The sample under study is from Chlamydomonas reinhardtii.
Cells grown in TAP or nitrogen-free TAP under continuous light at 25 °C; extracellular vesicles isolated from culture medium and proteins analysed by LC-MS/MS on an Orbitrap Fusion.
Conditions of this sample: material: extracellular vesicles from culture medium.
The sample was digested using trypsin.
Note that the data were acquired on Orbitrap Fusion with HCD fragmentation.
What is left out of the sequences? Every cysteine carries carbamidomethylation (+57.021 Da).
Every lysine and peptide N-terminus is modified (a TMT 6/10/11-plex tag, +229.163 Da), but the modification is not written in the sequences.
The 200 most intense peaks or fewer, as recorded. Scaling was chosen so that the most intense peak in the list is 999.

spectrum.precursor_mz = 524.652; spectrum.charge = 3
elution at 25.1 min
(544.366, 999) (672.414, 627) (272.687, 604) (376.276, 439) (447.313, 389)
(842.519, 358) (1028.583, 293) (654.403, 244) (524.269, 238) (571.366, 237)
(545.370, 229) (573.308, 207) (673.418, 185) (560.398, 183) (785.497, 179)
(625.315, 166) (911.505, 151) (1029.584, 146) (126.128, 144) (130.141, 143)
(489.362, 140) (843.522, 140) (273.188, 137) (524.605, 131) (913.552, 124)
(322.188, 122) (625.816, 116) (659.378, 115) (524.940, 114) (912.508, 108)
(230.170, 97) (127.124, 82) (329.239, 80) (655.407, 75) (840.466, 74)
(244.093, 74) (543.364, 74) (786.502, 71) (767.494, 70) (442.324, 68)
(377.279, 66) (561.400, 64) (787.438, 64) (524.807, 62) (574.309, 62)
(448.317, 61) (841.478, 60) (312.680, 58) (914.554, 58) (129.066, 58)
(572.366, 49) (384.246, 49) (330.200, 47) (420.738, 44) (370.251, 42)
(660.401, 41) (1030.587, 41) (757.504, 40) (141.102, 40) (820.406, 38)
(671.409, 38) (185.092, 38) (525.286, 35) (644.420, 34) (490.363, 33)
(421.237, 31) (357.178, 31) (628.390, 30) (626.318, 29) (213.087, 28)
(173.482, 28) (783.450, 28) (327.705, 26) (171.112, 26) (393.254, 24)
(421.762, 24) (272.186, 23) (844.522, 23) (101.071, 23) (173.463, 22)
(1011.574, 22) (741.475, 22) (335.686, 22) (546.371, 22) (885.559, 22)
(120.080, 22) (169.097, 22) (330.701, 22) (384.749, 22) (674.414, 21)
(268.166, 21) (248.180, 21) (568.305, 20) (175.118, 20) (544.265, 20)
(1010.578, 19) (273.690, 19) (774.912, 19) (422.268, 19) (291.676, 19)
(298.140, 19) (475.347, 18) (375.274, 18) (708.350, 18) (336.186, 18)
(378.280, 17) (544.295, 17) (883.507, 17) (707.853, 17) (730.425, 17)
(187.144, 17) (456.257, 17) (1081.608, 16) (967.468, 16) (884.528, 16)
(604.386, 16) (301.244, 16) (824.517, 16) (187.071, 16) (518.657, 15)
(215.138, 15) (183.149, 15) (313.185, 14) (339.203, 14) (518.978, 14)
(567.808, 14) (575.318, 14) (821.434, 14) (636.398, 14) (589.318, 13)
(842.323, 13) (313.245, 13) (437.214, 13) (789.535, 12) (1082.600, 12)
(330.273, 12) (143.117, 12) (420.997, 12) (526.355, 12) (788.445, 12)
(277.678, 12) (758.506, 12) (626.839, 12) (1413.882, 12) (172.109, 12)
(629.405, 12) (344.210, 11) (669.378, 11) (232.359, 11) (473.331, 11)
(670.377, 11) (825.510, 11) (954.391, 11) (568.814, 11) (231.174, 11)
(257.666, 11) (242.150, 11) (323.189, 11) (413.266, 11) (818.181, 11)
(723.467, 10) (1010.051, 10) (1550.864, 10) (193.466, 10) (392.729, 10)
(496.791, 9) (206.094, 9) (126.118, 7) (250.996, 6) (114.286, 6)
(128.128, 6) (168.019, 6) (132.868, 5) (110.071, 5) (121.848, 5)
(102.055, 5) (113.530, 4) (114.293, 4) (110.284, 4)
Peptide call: VLETLGADPAK
Conf.: almost certain, 99%
Other candidates: -
Calculated monoisotopic mass: 1570.9336 Da
Share of listed intensity explained: 65%
Cleavages seen: 10 of 10
Source protein: Clp R domain-containing protein (CHLRE_43g760497v5, A0A2K3CMT5)
Residues: 196-206
Species: Chlamydomonas reinhardtii
Interpreted peaks:
544.366	y3
672.414	b4
272.687	y3++
376.276	y1
447.313	y2
842.519	b6
1028.583	b8
654.403	b4-H2O
571.366	b3
545.370	y3 isotope
673.418	b4 isotope
785.497	b5
1029.584	b8 isotope
126.128	reporter
130.141	reporter
843.522	b6 isotope
273.188	y3++ isotope
913.552	b7
230.170	intact tag
127.124	reporter
329.239	b1
655.407	b4-H2O isotope
244.093	int. GAD
786.502	b5 isotope
767.494	b5-H2O
442.324	b2
377.279	y1 isotope
448.317	y2 isotope
914.554	b7 isotope
129.066	int. GA
572.366	b3 isotope
330.200	y4++
1030.587	b8 2nd isotope
757.504	a5
141.102	int. PA-CO
185.092	int. DP-CO
644.420	a4
357.178	int. LGAD
213.087	int. DP
171.112	int. LG
844.522	b6 2nd isotope
101.071	int. GA-CO
1011.574	b8-H2O isotope
546.371	y3 2nd isotope
885.559	a7
169.097	int. PA
330.701	y4++ isotope
1010.578	b8-H2O
273.690	y3++ 2nd isotope
378.280	y1 2nd isotope
883.507	y7-NH3
730.425	y5
187.144	int. TL-CO
301.244	a1
187.071	int. AD
215.138	int. TL
518.978	p-NH3+++
143.117	int. LG-CO
526.355	y3-H2O
758.506	a5 isotope
231.174	intact tag isotope
242.150	int. LGA
126.118	reporter
128.128	reporter
102.055	imm(E)